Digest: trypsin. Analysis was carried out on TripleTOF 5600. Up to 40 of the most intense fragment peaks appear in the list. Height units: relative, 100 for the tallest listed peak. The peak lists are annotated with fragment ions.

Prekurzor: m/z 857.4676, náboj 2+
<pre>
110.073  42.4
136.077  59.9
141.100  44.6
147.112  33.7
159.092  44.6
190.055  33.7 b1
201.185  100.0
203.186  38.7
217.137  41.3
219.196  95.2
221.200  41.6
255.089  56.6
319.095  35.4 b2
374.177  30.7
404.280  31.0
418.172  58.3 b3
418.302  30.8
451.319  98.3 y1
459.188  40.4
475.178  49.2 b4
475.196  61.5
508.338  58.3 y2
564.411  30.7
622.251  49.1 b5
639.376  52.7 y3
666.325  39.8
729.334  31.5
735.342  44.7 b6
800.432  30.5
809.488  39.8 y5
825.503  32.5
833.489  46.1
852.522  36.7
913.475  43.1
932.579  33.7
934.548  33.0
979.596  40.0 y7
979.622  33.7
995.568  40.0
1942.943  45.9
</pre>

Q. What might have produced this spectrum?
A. [Acetyl]-M[Oxidation]EVGFLGLGIMGK[iTRAQ8plex]
Reliability: 99%

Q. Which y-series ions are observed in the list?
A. y1, y2, y3, y5 and y7.

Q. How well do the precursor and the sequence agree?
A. The m/z should be 857.4647 in theory, so the error is +3.4 ppm.

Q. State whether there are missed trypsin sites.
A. Zero missed sites.

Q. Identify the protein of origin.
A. Glyoxylate/succinic semialdehyde reductase (Ahy_A02g009788, A0A445EID0), residues 1 to 13.